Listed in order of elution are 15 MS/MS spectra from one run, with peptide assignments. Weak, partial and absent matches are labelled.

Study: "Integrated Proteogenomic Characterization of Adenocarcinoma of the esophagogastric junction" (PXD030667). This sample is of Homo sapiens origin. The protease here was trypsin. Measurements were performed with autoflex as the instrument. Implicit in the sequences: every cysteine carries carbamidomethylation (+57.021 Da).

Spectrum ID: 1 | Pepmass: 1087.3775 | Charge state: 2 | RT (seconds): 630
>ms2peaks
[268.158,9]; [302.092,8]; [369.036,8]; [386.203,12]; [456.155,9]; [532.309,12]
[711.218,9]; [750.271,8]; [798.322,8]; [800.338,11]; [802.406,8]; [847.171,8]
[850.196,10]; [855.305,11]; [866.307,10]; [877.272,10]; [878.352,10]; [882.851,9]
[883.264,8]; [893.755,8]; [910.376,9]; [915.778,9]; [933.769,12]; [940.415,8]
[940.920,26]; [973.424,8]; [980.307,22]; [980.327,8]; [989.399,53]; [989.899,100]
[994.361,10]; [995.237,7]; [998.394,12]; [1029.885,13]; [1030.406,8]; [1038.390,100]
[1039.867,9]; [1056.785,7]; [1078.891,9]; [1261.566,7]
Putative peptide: S(ph)KPS(ph)SS(ph)EEDEGPGDKQEK
Confidence: very low
Close rivals: S(ph)KPS(ph)S(ph)SEEDEGPGDKQEK, very low; S(ph)KPSS(ph)S(ph)EEDEGPGDKQEK, very low
Too few site-determining ions to place the modification firmly.
Fragment annotation, taking the likeliest candidate:
  386.203 y3-H2O
  532.309 y4
  877.272 b15-NH3++
  1038.390 precursor-H3PO4++
  1078.891 precursor-NH3++

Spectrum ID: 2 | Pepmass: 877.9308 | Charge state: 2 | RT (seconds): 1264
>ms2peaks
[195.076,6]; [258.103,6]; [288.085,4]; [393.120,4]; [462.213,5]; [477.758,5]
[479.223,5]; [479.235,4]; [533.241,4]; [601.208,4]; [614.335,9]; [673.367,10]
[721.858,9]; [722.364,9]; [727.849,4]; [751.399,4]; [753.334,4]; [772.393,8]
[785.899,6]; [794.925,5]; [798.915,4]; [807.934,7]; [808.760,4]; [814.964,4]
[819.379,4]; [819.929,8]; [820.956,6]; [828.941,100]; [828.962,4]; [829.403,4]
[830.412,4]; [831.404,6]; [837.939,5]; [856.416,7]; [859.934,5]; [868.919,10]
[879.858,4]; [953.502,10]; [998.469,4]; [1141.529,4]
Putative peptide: PNTPS(ph)PKPLEGRPER
Confidence: low
Fragment annotation:
  195.076 b2-NH3
  479.223 b5-H3PO4
  614.335 y5
  721.858 y12++
  722.364 y12++ isotope
  772.393 y13++
  828.941 precursor-H3PO4++
  829.403 y14++
  868.919 precursor-H2O++
  953.502 y8
  1141.529 b10

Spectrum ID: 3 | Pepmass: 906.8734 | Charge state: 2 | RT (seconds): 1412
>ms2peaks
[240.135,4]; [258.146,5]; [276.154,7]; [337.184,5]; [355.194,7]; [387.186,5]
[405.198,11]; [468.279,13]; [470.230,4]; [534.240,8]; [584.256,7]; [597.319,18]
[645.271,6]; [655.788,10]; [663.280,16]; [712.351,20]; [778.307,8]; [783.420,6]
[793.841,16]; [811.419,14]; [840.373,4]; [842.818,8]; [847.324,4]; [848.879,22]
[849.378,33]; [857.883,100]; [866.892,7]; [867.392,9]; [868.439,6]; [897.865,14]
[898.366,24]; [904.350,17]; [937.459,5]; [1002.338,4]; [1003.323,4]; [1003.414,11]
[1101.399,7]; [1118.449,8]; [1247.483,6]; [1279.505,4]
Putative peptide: KPEIEDVGS(ph)DEEEEK
Confidence: high
Fragment annotation:
  258.146 y2-H2O
  276.154 y2
  337.184 b3-H2O
  355.194 b3
  387.186 y3-H2O
  405.198 y3
  468.279 b4
  534.240 y4
  584.256 internal PEIED
  597.319 b5
  645.271 y5-H2O
  655.788 b12-H3PO4++
  663.280 y5
  712.351 b6
  778.307 y6
  783.420 a7
  793.841 y14-H3PO4++
  811.419 b7
  842.818 y14++
  847.324 y7-H3PO4
  857.883 precursor-H3PO4++
  868.439 b8
  897.865 precursor-H2O++
  898.366 precursor-NH3++
  904.350 y8-H3PO4
  937.459 b9-H3PO4
  1002.338 y8
  1003.414 y9-H3PO4
  1101.399 y9
  1118.449 y10-H3PO4
  1247.483 y11-H3PO4
  1279.505 b11

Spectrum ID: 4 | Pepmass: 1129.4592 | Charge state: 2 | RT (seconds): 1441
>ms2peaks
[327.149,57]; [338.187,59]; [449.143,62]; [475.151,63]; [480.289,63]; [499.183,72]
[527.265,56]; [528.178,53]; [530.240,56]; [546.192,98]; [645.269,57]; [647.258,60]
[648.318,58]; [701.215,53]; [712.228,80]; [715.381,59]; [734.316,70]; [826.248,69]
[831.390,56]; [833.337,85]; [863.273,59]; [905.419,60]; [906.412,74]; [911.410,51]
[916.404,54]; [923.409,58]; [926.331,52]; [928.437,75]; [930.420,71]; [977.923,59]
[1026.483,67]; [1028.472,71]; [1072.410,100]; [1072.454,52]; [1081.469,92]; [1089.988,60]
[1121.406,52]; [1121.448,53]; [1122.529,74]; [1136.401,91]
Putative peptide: SGCSGPVDSECPPPPSS(ph)PVHK
Confidence: medium
Close rivals: SGCSGPVDSECPPPPS(ph)SPVHK, very low
Too few site-determining ions to place the modification firmly.
Fragment annotation, taking the likeliest candidate:
  449.143 b5
  480.289 y4
  528.178 b6-H2O
  546.192 b6
  645.269 b7
  734.316 y6
  831.390 y7
  911.410 y8-NH3
  928.437 y8
  1122.529 y10
  1136.401 b11

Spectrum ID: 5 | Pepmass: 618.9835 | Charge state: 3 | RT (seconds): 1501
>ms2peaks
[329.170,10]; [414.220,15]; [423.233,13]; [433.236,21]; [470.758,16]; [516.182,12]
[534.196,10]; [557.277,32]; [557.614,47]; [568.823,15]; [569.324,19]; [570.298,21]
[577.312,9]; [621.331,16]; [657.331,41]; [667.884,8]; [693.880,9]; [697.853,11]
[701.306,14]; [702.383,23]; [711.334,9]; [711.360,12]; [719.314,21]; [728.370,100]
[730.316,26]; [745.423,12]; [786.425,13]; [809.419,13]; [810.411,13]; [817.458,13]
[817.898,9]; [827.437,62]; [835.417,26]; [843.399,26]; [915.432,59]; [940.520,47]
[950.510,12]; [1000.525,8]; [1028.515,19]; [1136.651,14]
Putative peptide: GKPAS(ph)PTPVIVASHTANK
Confidence: high
Fragment annotation:
  329.170 y6++
  414.220 y8++
  423.233 b5-H3PO4
  433.236 y4
  470.758 y9++
  534.196 internal PAS(ph)PT
  557.277 y16+++
  557.614 y16+++ isotope
  568.823 y11++
  569.324 y11++ isotope
  570.298 y5
  621.331 b7-H3PO4
  657.331 y6
  701.306 b7-H2O
  702.383 y14-H3PO4++
  711.334 y7-NH3
  719.314 b7
  728.370 y7
  786.425 y16-H3PO4++
  809.419 y8-H2O
  810.411 y8-NH3
  817.458 b9-H3PO4
  827.437 y8
  835.417 y16++
  915.432 b9
  940.520 y9
  1000.525 a10
  1028.515 b10
  1136.651 y11

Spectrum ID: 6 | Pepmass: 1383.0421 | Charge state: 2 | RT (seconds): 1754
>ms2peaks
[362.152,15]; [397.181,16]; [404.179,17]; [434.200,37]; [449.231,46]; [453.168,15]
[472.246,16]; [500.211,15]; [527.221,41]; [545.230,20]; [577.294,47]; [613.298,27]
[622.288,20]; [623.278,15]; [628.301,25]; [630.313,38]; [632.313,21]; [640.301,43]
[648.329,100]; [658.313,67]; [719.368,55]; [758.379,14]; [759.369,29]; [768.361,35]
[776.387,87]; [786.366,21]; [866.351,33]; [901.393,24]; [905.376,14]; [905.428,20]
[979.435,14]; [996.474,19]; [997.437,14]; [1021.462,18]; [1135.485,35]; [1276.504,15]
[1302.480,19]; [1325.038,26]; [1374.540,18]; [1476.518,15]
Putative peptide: GTGSGGQLQDLDCSSS(ph)DDEGAAQNSTK
Confidence: low
Close rivals: GTGSGGQLQDLDCS(ph)SSDDEGAAQNSTK, very low; GTGSGGQLQDLDCSS(ph)SDDEGAAQNSTK, very low
Too few site-determining ions to place the modification firmly.
Fragment annotation, taking the likeliest candidate:
  449.231 y4
  527.221 b7-H2O
  545.230 b7
  577.294 y5
  630.313 y6-H2O
  640.301 b8-H2O
  648.329 y6
  658.313 b8
  719.368 y7
  758.379 y8-H2O
  759.369 y8-NH3
  768.361 b9-H2O
  776.387 y8
  786.366 b9
  901.393 b10
  905.428 y9
  996.474 b11-H2O
  1135.485 y11
  1302.480 y12
  1374.540 precursor-NH3++

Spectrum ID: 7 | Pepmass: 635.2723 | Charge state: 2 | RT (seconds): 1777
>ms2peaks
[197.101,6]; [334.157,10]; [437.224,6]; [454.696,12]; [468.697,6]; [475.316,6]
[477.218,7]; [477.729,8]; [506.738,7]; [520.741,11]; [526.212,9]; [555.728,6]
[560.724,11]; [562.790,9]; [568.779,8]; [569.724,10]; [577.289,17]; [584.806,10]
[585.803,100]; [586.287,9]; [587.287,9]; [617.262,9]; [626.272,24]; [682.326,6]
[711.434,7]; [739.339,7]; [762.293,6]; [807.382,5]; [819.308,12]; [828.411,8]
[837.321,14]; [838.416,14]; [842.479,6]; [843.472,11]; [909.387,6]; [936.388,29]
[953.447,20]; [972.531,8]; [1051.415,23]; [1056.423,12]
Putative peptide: GRPGS(ph)GTSGVDSL
Confidence: medium
Close rivals: GRPGSGT(ph)SGVDSL, very low
Too few site-determining ions to place the modification firmly.
Fragment annotation, taking the likeliest candidate:
  197.101 b2-NH3
  334.157 y3
  437.224 b5-H3PO4
  468.697 b10++
  477.218 b11-H3PO4++
  520.741 b12-H3PO4++
  526.212 b11++
  560.724 b12-H2O++
  569.724 b12++
  586.287 precursor-H3PO4++
  626.272 precursor-H2O++
  682.326 b8-H3PO4
  739.339 b9-H3PO4
  762.293 b8-H2O
  819.308 b9-H2O
  837.321 b9
  838.416 b10-H3PO4
  936.388 b10
  953.447 b11-H3PO4
  1051.415 b11
  1056.423 y11

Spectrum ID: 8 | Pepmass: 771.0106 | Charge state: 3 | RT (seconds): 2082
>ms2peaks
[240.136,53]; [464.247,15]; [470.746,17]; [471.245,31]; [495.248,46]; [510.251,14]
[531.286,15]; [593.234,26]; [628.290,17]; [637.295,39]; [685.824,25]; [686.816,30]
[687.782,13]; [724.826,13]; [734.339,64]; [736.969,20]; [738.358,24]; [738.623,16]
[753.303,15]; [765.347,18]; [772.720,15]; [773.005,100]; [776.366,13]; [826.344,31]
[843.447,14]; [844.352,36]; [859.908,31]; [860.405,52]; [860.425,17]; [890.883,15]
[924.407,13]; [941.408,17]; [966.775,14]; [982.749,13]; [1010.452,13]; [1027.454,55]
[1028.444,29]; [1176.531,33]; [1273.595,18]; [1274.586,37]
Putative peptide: EKPGT(ph)PPGPPPPDTNSMELGGR
Confidence: fairly high
Fragment annotation:
  240.136 b2-H2O
  470.746 b10-H3PO4++
  495.248 b5-H3PO4
  531.286 y5
  593.234 b5
  628.290 y12-H2O++
  637.295 y12++
  685.824 y13++
  724.826 b14++
  734.339 y14++
  738.358 precursor-H3PO4+++
  765.347 precursor-NH3+++
  776.366 b16-H3PO4++
  826.344 b8-H2O
  843.447 b9-H3PO4
  844.352 b8
  859.908 y17++
  860.405 y17++ isotope
  890.883 b17++
  941.408 b9
  1027.454 y20++
  1176.531 y11
  1273.595 y12

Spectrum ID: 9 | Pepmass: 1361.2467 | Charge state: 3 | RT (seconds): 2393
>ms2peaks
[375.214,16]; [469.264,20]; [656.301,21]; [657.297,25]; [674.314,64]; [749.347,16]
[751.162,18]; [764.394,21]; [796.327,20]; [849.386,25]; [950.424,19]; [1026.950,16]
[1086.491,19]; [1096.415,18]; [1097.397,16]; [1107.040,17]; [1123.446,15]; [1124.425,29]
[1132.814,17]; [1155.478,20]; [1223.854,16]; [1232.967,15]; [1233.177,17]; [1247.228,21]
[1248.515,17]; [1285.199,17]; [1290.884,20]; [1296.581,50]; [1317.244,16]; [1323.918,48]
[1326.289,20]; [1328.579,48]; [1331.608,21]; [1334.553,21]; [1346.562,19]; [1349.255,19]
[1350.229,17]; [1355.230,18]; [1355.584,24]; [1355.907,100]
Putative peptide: unknown

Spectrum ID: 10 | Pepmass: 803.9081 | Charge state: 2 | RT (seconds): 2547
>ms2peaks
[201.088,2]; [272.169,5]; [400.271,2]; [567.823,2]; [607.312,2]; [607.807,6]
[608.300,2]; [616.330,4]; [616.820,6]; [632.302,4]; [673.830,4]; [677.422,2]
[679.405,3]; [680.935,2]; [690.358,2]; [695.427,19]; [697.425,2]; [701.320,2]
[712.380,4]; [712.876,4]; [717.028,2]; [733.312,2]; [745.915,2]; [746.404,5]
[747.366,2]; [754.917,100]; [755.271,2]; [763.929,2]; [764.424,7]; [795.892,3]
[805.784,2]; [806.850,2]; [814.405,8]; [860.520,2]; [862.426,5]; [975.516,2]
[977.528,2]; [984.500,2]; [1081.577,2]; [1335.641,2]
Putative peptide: LFDQQLS(ph)PGLRPR
Confidence: high
Fragment annotation:
  272.169 y2
  607.312 y10-H2O++
  607.807 y10-NH3++
  632.302 b5
  673.830 y11++
  695.427 y6
  747.366 y12++
  754.917 precursor-H3PO4++
  814.405 b7-H3PO4
  862.426 y7
  975.516 y8
  1081.577 b10-H3PO4
  1335.641 b11

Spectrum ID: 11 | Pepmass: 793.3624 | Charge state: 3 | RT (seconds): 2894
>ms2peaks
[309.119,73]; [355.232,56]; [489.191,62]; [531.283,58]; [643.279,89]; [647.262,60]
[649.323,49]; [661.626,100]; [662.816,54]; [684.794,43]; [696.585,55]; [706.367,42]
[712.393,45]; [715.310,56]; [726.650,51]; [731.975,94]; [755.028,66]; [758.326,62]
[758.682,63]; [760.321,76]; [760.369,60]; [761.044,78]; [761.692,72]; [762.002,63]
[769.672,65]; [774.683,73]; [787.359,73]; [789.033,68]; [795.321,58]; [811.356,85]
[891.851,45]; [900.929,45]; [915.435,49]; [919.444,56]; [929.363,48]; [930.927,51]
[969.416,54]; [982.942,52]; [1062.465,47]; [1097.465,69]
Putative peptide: no peptide assigned

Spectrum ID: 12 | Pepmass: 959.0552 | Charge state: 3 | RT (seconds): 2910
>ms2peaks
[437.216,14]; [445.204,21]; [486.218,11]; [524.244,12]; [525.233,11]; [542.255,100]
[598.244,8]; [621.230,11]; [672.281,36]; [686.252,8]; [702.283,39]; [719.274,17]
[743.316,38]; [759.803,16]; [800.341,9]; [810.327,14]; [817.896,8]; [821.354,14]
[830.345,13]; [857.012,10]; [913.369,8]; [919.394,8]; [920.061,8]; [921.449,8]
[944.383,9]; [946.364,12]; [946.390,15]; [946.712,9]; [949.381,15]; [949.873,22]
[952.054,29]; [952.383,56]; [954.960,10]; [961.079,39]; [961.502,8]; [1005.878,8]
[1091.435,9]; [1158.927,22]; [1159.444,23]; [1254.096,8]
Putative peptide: DGAELGEAGGST(ph)PNTVTMEM(ox)QCPPGNAS selected as M+1
Confidence: low
Close rivals: DGAELGEAGGST(ph)PNTVTM(ox)EMQCPPGNAS selected as M+1, very low; DGAELGEAGGSTPNT(ph)VTMEM(ox)QCPPGNAS selected as M+1, very low; DGAELGEAGGS(ph)TPNTVTMEM(ox)QCPPGNAS selected as M+1, very low
Too few site-determining ions to place the modification firmly.
Fragment annotation, taking the likeliest candidate:
  437.216 internal PPGNA
  445.204 y5
  486.218 b5
  524.244 y6-H2O
  525.233 b6-H2O
  542.255 y6
  672.281 b7
  702.283 y7
  743.316 b8
  800.341 b9
  830.345 y8

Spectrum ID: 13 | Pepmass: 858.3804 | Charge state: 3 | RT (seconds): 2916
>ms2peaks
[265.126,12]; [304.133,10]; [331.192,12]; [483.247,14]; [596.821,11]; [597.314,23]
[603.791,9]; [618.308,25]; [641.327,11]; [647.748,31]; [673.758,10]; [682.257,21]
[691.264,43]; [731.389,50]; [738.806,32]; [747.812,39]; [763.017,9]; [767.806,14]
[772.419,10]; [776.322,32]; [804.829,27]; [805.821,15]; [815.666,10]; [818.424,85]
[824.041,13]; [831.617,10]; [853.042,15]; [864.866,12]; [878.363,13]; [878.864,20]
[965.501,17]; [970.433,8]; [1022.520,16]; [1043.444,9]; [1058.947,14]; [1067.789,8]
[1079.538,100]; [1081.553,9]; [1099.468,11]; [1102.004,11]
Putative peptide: S(ph)SALVSSHSDNESLGGFSIEDVQK
Confidence: very low
Close rivals: SSALVS(ph)SHSDNESLGGFSIEDVQK, very low; SS(ph)ALVSSHSDNESLGGFSIEDVQK, very low; SSALVSS(ph)HSDNESLGGFSIEDVQK, very low
Too few site-determining ions to place the modification firmly.
Fragment annotation, taking the likeliest candidate:
  483.247 y8++
  596.821 y11++
  618.308 y5
  647.748 b12++
  682.257 b13-H2O++
  691.264 b13++
  731.389 y6
  738.806 b14-H2O++
  747.812 b14++
  767.806 b15-NH3++
  776.322 b15++
  804.829 b16++
  818.424 y7
  878.363 b17++
  878.864 b17++ isotope
  965.501 y8
  1022.520 y9
  1079.538 y10

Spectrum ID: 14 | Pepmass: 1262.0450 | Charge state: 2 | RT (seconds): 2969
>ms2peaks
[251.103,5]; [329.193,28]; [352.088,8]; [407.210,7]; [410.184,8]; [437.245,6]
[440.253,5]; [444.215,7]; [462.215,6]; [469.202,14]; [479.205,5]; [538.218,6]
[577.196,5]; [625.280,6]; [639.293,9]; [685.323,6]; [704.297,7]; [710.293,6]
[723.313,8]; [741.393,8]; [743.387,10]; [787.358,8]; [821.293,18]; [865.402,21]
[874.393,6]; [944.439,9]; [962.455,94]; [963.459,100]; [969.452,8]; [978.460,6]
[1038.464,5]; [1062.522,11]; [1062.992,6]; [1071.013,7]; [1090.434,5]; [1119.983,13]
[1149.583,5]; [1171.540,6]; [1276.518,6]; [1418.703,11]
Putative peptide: DSYLSGSLSSGSLSGSES(ph)PSLDPGR selected as M+1
Confidence: low
Close rivals: DSYLSGSLSSGSLSGS(ph)ESPSLDPGR selected as M+1, very low
Too few site-determining ions to place the modification firmly.
Fragment annotation, taking the likeliest candidate:
  329.193 y3
  444.215 y4
  479.205 b4
  710.293 b7
  741.393 y7

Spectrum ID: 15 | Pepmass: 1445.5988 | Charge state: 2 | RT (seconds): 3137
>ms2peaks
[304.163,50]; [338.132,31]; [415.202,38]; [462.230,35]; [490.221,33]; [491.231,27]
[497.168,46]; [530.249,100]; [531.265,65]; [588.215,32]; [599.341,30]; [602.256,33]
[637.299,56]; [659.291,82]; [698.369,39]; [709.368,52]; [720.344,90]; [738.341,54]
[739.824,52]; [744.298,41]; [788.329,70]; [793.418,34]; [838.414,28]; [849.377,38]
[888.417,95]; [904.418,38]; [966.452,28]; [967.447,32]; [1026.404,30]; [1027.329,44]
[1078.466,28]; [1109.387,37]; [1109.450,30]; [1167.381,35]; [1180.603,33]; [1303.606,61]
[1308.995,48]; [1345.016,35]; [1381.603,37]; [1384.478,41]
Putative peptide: EVFGGFVTEPQEES(ph)EEEVEEPEER
Confidence: medium
Fragment annotation:
  304.163 y2
  415.202 b4-H2O
  462.230 a5
  490.221 b5
  530.249 y4
  637.299 b6
  659.291 y5
  788.329 y6
  966.452 b9
  967.447 b9 isotope
  1078.466 y18-H3PO4++